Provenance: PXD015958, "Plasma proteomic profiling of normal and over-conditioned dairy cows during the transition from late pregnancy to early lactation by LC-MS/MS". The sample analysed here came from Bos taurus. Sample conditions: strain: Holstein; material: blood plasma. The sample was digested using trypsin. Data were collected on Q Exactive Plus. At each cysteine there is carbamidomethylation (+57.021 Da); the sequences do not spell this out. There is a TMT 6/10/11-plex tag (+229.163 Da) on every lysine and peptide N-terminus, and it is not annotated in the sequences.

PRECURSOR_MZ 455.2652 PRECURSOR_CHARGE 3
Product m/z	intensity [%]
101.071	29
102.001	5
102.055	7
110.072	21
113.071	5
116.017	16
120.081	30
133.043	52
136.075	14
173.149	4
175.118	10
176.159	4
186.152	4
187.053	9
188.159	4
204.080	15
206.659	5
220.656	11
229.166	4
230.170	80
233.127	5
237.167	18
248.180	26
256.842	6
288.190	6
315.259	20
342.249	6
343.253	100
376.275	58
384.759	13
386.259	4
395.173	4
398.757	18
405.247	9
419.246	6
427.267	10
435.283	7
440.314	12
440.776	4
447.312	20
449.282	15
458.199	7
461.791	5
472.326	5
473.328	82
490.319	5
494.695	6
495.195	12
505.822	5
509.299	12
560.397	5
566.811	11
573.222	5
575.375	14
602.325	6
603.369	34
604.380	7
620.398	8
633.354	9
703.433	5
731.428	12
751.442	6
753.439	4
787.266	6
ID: LPYQCPK
Assignment confidence: firm, 99%
Modifications: only the fixed ones; Theoretical neutral mass: 1362.7735 Da; Bonds covered: 5 of 6; From protein: Complement factor I (CFI, A0A3Q1MIF4); Protein positions: 102-108; Species: Bos taurus; Observed mass: 1362.774 Da
Peak assignments:
y1 376.275
y2 473.328
y2++ 237.167
y3 633.354
b1 343.253
b3 603.369
b4 731.428
a1 315.259
a3 575.375
a4 703.433
immonium Q 101.071
immonium C(cam) 133.043
immonium Y 136.075
whole tag 230.170